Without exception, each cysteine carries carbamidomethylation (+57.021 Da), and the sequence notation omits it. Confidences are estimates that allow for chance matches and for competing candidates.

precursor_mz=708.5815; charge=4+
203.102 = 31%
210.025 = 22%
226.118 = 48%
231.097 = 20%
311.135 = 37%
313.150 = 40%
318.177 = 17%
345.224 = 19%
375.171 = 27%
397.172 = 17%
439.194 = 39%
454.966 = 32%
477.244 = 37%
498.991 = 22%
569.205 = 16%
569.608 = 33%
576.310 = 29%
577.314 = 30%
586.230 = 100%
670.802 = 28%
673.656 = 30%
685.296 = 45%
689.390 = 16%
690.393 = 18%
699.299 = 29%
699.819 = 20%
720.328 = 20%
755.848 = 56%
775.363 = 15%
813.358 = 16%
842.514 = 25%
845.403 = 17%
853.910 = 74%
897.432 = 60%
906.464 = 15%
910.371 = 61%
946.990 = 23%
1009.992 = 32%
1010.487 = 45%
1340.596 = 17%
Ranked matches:
* (pyro)-QAQQM(ox)VQPQSPVAVSQSKPGCYDNGK, firm, 99%
PTMs: cyclisation to pyroglutamate on the N-terminus and oxidation on M5
Chemical formula: C118H187N35O42S2
Calculated monoisotopic mass: 2830.3014 Da
Cleavages seen: 13 of 25
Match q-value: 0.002
Protein match: Fibronectin (FN1, P02751)
Organism: Homo sapiens
Assignments:
318.177 y3
910.371 y8
1340.596 y12
670.802 y12++
720.328 y13++
755.848 y14++
853.910 y16++
569.608 y16+++
897.432 y17++
673.656 y19+++
311.135 b3
439.194 b4
586.230 b5
685.296 b6
813.358 b7
1009.992 b19++
845.403 y16-NH3++
569.205 b5-NH3
226.118 internal-QP
313.150 internal-PQS
375.171 internal-QM(ox)V
1010.487 b19++ M+1

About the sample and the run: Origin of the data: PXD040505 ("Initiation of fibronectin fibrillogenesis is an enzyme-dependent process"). Sample origin: Homo sapiens. Proteins were subjected to digestion with trypsin. MS/MS fragmentation: HCD.